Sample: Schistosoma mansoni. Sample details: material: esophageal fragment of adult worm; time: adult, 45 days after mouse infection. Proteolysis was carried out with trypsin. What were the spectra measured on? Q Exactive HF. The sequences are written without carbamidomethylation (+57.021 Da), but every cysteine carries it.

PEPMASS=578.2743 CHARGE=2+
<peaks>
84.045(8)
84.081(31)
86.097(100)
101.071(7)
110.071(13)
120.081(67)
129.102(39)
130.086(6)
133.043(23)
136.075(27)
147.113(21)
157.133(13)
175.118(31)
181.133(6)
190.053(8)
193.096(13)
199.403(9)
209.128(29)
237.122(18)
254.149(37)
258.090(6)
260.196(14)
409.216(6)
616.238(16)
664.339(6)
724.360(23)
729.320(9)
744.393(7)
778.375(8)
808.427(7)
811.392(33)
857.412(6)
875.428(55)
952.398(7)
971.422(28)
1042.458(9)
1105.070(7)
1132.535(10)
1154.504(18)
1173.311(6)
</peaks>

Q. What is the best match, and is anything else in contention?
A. LACSSVEFSR (prob. 0.99)

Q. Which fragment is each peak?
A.
immonium E-H2O 84.045
immonium L/I 86.097
immonium F 120.081
immonium C(cam) 133.043
a2 157.133
y1 175.118
y3 409.216
y6 724.360
b7-H2O 729.320
y7 811.392
y8 971.422
y9 1042.458

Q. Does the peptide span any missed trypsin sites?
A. No missed sites.

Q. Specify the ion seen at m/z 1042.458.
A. At m/z 1042.458 the ion is y9, which denotes the last 9 residues (ACSSVEFSR), charge 1+.

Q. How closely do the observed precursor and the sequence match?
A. Error -4.3 ppm vs. calculated m/z 578.2768.